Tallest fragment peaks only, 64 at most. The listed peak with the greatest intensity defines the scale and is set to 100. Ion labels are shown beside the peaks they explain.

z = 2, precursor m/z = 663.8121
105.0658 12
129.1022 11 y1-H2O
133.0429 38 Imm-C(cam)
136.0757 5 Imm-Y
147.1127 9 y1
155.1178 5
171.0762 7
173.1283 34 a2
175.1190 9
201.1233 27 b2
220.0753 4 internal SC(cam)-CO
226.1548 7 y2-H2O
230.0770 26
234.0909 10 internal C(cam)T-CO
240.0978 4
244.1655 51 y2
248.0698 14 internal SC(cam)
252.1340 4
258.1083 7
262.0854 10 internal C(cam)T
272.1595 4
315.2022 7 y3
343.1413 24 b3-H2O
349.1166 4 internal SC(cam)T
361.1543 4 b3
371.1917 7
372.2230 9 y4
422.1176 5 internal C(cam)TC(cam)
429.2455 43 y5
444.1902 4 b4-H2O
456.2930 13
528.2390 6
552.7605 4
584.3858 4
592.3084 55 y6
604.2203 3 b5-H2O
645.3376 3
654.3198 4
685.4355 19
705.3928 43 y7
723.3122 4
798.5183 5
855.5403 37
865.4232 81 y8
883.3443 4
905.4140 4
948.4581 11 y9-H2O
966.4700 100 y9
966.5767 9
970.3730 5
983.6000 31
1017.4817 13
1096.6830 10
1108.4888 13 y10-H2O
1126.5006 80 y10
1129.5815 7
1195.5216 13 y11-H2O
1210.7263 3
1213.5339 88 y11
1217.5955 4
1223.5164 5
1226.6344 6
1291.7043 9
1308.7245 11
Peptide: ISC(cam)TC(cam)LYGGAPK
ID confidence: confident, 99%
Lower-ranked matches: none found
Explained intensity: 73%
Bond coverage: 11 of 11
Residues whose order the peaks leave open: none

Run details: Organism(s): Nicotiana benthamiana. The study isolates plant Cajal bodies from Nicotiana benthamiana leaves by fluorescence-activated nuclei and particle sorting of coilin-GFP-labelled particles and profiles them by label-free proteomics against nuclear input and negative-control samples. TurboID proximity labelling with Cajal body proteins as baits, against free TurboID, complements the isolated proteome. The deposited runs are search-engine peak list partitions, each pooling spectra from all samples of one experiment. Enzyme: trypsin. Charge deconvolution was applied to those fragments whose charge was readable.